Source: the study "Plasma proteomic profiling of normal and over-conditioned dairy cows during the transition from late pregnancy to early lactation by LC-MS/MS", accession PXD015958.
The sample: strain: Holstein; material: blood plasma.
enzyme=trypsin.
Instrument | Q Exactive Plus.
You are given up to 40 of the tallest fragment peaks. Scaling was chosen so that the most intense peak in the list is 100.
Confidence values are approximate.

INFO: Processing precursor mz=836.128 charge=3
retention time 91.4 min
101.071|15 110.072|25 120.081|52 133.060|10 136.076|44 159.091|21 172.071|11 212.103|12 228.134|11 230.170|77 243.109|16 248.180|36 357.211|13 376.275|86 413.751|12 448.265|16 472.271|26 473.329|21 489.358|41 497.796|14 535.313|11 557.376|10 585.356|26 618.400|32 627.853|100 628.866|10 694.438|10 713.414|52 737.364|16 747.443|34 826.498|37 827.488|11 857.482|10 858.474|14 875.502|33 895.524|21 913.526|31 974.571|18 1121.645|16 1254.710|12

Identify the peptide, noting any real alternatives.
[+229.1629]-NQLQLSVGNAMFVQEELK[+229.1629]
Probability: 99%
Other contenders: n/a

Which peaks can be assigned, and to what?
ion	m/z
y1	376.275
y2	489.358
y3	618.400
y4	747.443
y5	875.502
y6	974.571
y7	1121.645
b2	472.271
b3	585.356
b4	713.414
b5	826.498
b6	913.526
b10	1254.710
y5-NH3	858.474
b6-H2O	895.524
int(GN)	172.071
int(VQ)	228.134
int(GNA)	243.109
int(LSVG)	357.211
imm Q	101.071
imm F	120.081
intact tag	230.170

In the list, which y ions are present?
y1, y2, y3, y4, y5, y6 and y7.